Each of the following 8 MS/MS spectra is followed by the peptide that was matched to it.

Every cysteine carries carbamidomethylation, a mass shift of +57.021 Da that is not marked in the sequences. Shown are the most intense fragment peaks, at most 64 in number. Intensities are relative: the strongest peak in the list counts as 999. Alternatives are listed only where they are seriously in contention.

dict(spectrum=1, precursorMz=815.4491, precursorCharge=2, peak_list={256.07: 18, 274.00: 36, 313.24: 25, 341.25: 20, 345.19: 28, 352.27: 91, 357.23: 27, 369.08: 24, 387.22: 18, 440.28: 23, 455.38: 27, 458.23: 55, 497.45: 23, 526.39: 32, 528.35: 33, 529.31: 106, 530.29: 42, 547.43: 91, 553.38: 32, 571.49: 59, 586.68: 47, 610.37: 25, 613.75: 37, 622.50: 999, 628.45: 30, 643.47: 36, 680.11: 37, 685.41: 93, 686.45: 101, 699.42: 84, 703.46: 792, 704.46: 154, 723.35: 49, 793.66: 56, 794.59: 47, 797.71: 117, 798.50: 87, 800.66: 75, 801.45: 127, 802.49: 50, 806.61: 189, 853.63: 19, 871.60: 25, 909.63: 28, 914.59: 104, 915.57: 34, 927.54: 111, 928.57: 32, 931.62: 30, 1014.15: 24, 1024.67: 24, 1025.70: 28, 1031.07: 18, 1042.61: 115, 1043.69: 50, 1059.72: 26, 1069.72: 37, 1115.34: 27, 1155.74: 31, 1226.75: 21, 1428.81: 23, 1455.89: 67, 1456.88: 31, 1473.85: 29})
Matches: {"AISDALQIDSATIRR": "confident, 99%"}
Theoretical neutral mass: 1628.8846 Da
Share of listed intensity explained: 72%
Backbone bonds with an ion: 7 of 14
Source protein: Redox-sensing transcriptional repressor Rex (rex, A6QIP3)
Protein positions: 37-51
Fragment ions: 703.46 is y6, 931.62 is y8, 1059.72 is y9, 622.50 is y11²⁺, 680.11 is y12²⁺, 387.22 is b4, 458.23 is b5, 571.49 is b6, 699.42 is b7, 927.54 is b9, 1455.89 is b14, 313.24 is y2-H2O, 528.35 is y4-NH3, 685.41 is y6-H2O, 686.45 is y6-NH3, 801.45 is y7-NH3, 914.59 is y8-NH3, 1042.61 is y9-NH3, 1155.74 is y10-NH3, 1226.75 is y11-NH3, 1428.81 is y13-NH3, 440.28 is b5-H2O, 553.38 is b6-H2O, 909.63 is b9-H2O, 806.61 is prec-H2O²⁺, 704.46 is y6 M+1, 802.49 is y7-NH3 M+1, 915.57 is y8-NH3 M+1, 928.57 is b9 M+1, 1043.69 is y9-NH3 M+1, 1456.88 is b14 M+1

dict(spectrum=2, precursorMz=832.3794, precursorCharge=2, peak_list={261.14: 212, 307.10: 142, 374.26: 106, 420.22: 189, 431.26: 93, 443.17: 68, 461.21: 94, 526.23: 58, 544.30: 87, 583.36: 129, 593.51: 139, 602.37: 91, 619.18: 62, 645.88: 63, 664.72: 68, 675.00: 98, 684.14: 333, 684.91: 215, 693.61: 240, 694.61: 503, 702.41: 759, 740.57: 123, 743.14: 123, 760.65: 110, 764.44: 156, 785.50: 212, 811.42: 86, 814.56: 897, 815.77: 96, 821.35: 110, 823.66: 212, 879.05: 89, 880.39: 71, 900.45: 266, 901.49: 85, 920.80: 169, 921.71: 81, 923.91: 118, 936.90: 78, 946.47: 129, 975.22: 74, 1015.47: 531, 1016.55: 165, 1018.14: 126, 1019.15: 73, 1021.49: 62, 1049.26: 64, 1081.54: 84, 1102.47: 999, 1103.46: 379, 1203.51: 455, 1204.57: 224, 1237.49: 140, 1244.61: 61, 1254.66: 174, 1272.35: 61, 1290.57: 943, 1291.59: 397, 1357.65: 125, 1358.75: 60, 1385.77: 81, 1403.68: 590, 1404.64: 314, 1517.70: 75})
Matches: {"FILSTSDDSDYICK": "confident, 99%"}
Theoretical neutral mass: 1662.7447 Da
Share of listed intensity explained: 64%
Backbone bonds with an ion: 11 of 13
Source protein: Uncharacterized protein (NWMN_1848, A0A0H3KHK4)
Protein positions: 41-54
Fragment ions: 307.10 is y2, 420.22 is y3, 583.36 is y4, 785.50 is y6, 900.45 is y7, 1015.47 is y8, 1102.47 is y9, 1203.51 is y10, 602.37 is y10²⁺, 1290.57 is y11, 645.88 is y11²⁺, 1403.68 is y12, 702.41 is y12²⁺, 261.14 is b2, 374.26 is b3, 461.21 is b4, 764.44 is b7, 1081.54 is b10, 1244.61 is b11, 1357.65 is b12, 1517.70 is b13, 593.51 is y10-H2O²⁺, 443.17 is b4-H2O, 544.30 is b5-H2O, 823.66 is prec-H2O²⁺, 901.49 is y7 M+1, 1016.55 is y8 M+1, 1103.46 is y9 M+1, 1204.57 is y10 M+1, 1291.59 is y11 M+1, 1358.75 is b12 M+1, 1404.64 is y12 M+1

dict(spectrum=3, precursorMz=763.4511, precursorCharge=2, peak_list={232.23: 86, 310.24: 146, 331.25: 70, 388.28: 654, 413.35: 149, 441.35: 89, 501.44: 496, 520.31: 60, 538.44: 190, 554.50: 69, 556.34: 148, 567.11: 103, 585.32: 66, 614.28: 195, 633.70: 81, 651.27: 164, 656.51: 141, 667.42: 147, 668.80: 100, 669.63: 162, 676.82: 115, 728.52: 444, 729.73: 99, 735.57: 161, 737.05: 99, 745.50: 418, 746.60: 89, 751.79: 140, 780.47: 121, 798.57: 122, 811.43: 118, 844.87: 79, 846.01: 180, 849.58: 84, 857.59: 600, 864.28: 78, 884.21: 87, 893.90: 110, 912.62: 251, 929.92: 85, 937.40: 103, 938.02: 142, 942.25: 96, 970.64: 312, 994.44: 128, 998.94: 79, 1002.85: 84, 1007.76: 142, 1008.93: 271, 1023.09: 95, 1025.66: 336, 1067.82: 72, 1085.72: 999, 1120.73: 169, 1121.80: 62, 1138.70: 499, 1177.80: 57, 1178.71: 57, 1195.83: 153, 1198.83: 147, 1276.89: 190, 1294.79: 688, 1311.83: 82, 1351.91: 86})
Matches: {"LTLIDLENILGVGR": "confident, 99%"}
Theoretical neutral mass: 1524.8875 Da
Share of listed intensity explained: 65%
Backbone bonds with an ion: 12 of 13
Source protein: Uncharacterized protein (NWMN_1504, A0A0H3K8G4)
Protein positions: 357-370
Fragment ions: 232.23 is y2, 331.25 is y3, 388.28 is y4, 501.44 is y5, 728.52 is y7, 857.59 is y8, 970.64 is y9, 1085.72 is y10, 1198.83 is y11, 1311.83 is y12, 656.51 is y12²⁺, 441.35 is b4, 556.34 is b5, 669.63 is b6, 798.57 is b7, 912.62 is b8, 1025.66 is b9, 1138.70 is b10, 1195.83 is b11, 1294.79 is b12, 1351.91 is b13, 1067.82 is y10-H2O, 310.24 is b3-H2O, 538.44 is b5-H2O, 780.47 is b7-H2O, 1120.73 is b10-H2O, 1177.80 is b11-H2O, 1276.89 is b12-H2O, 413.35 is a4

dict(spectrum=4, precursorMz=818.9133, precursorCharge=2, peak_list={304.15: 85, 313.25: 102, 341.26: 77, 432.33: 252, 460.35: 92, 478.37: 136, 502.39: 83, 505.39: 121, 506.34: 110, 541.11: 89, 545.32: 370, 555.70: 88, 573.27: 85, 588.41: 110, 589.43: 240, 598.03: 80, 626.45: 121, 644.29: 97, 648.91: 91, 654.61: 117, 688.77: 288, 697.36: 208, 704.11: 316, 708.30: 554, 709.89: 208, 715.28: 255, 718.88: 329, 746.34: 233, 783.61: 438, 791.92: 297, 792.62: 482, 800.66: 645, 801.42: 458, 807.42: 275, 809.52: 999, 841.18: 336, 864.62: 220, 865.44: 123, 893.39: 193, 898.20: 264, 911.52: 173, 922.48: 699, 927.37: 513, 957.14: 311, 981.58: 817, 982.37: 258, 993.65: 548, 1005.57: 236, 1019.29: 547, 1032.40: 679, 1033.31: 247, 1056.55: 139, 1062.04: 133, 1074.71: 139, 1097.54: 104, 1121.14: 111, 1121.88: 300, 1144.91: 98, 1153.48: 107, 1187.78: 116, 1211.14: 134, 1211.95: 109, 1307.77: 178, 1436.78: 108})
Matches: {"TVEGEQALTYLQER": "confident, 99%"}
Theoretical neutral mass: 1635.8104 Da
Share of listed intensity explained: 34%
Backbone bonds with an ion: 10 of 13
Fragment ions: 304.15 is y2, 432.33 is y3, 545.32 is y4, 708.30 is y5, 809.52 is y6, 922.48 is y7, 993.65 is y8, 1121.88 is y9, 1307.77 is y11, 654.61 is y11²⁺, 1436.78 is y12, 718.88 is y12²⁺, 644.29 is b6, 715.28 is b7, 697.36 is b7-H2O, 911.52 is b9-H2O, 1074.71 is b10-H2O, 1187.78 is b11-H2O

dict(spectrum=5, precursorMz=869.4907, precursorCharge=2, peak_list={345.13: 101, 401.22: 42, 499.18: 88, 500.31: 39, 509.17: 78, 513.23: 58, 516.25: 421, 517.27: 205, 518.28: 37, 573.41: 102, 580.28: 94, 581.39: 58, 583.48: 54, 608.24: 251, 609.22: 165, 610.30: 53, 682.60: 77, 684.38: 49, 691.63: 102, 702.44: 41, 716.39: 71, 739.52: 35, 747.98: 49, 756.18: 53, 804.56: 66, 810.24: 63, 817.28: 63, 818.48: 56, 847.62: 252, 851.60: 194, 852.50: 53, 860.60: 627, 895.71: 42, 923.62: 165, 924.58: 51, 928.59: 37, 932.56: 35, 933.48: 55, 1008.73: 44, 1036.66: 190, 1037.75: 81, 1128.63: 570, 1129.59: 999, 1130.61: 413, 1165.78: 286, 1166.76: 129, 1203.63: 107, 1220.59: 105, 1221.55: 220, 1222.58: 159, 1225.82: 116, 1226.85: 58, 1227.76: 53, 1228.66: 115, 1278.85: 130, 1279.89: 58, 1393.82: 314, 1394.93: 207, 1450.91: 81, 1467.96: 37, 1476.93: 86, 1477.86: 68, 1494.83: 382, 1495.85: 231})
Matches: {"VQERPTVIIELDTPK": "confident, 99%"}
Theoretical neutral mass: 1736.9672 Da
Share of listed intensity explained: 47%
Backbone bonds with an ion: 11 of 14
Source protein: 5-methyltetrahydrofolate-homocysteine methyltransferase (metH, A0A0H3KAS5)
Protein positions: 317-331
Fragment ions: 345.13 is y3, 573.41 is y5, 702.44 is y6, 928.59 is y8, 1128.63 is y10, 1225.82 is y11, 691.63 is y12²⁺, 756.18 is y13²⁺, 513.23 is b4, 923.62 is b8, 1036.66 is b9, 1165.78 is b10, 583.48 is b10²⁺, 1278.85 is b11, 1393.82 is b12, 1494.83 is b13, 684.38 is y6-H2O, 682.60 is y12-H2O²⁺, 1476.93 is b13-H2O, 1008.73 is a9, 860.60 is prec-H2O²⁺, 924.58 is b8 M+1, 1037.75 is b9 M+1, 1166.76 is b10 M+1, 1226.85 is y11 M+1, 1279.89 is b11 M+1, 1394.93 is b12 M+1, 1495.85 is b13 M+1

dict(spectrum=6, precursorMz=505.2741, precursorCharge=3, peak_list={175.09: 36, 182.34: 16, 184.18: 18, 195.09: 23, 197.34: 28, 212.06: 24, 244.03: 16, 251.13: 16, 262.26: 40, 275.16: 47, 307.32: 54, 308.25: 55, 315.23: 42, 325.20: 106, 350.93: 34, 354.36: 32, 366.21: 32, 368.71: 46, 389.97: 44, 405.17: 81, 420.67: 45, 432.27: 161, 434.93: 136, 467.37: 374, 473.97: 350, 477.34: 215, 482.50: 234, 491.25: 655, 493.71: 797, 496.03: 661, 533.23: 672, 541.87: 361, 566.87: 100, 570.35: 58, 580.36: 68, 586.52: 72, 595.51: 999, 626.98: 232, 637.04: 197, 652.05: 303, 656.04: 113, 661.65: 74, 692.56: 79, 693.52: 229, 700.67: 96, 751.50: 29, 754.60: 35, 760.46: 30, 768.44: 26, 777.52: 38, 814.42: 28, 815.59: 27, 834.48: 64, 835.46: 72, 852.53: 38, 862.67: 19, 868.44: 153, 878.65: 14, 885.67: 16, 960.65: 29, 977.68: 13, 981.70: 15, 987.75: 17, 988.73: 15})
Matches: {"RNPIGSENITGISR": "confident, 99%"}
Theoretical neutral mass: 1512.8009 Da
Share of listed intensity explained: 32%
Backbone bonds with an ion: 7 of 13
Source protein: Adenylosuccinate lyase (purB, Q99SX9)
Protein positions: 269-282
Fragment ions: 175.09 is y1, 262.26 is y2, 432.27 is y4, 533.23 is y5, 760.46 is y7, 868.44 is b8, 434.93 is b8²⁺, 491.25 is b9²⁺, 541.87 is b10²⁺, 570.35 is b11²⁺, 626.98 is b12²⁺, 482.50 is b9-H2O²⁺

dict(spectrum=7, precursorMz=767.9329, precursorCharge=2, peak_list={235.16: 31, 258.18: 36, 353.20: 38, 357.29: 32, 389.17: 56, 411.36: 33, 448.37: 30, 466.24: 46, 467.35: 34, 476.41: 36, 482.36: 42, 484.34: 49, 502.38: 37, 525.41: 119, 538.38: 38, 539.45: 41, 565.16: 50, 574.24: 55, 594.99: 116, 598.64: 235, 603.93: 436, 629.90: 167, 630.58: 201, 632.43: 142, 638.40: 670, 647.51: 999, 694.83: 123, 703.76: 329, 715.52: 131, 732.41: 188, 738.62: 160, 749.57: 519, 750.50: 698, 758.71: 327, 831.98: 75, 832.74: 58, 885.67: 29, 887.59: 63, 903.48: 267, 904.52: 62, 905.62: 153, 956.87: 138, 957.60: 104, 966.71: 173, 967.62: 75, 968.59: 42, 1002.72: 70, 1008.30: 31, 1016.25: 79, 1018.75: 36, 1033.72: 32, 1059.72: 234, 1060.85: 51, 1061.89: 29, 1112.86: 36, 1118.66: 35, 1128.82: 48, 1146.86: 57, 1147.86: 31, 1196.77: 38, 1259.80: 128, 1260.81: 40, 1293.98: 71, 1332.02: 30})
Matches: {"GALPHGVASDKIIEK": "confident, 99%"}
Theoretical neutral mass: 1533.8515 Da
Share of listed intensity explained: 42%
Backbone bonds with an ion: 9 of 14
Source protein: Proline dipeptidase (NWMN_1434, A0A0H3KCW8)
Protein positions: 190-204
Fragment ions: 389.17 is y3, 502.38 is y4, 630.58 is y5, 903.48 is y8, 1002.72 is y9, 1059.72 is y10, 1196.77 is y11, 1293.98 is y12, 647.51 is y12²⁺, 476.41 is b5, 632.43 is b7, 905.62 is b10, 1033.72 is b11, 1146.86 is b12, 1259.80 is b13, 258.18 is y2-H2O, 484.34 is y4-H2O, 885.67 is y8-H2O, 887.59 is b10-H2O, 1128.82 is b12-H2O, 448.37 is a5, 703.76 is b8 or y13²⁺, 758.71 is prec-H2O²⁺, 904.52 is y8 M+1, 1060.85 is y10 M+1, 1147.86 is b12 M+1, 1260.81 is b13 M+1

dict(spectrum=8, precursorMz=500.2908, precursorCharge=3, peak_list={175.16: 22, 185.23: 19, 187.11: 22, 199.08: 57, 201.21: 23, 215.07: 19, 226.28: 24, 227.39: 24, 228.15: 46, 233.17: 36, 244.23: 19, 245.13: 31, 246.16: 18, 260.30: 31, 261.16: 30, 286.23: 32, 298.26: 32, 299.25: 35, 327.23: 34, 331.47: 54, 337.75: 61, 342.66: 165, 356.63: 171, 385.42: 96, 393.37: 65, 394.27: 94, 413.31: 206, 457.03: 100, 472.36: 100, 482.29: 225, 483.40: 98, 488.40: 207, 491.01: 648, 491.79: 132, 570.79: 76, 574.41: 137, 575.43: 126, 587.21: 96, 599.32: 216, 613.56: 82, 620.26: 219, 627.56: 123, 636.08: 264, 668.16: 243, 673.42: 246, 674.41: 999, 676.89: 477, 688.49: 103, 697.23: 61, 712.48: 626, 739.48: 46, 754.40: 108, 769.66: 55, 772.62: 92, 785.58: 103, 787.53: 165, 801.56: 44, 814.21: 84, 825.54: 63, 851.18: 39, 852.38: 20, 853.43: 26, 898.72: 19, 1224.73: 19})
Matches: {"KLDAGNIISQQAIK": "confident, 99%"}
Theoretical neutral mass: 1497.8515 Da
Share of listed intensity explained: 49%
Backbone bonds with an ion: 7 of 13
Source protein: Methionyl-tRNA formyltransferase (fmt, A6QGB6)
Protein positions: 141-154
Fragment ions: 260.30 is y2, 331.47 is y3, 587.21 is y5, 674.41 is y6, 337.75 is y6²⁺, 787.53 is y7, 394.27 is y7²⁺, 599.32 is b6, 712.48 is b7, 356.63 is b7²⁺, 825.54 is b8, 413.31 is b8²⁺, 457.03 is b9²⁺, 676.89 is b13²⁺, 385.42 is y7-H2O²⁺, 668.16 is b13-H2O²⁺, 620.26 is b12²⁺ or y12-H2O²⁺

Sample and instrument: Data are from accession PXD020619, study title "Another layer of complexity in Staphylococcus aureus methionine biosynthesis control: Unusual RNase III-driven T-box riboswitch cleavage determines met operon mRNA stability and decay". Sample source (organism): Staphylococcus aureus subsp. aureus str. Newman. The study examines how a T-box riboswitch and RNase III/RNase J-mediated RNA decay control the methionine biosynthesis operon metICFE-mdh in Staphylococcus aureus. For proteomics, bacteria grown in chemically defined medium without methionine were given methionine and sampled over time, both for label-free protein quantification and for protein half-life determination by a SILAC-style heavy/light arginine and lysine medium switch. Digestion: trypsin. Fragment masses are of low resolution, good to about 0.5 m/z.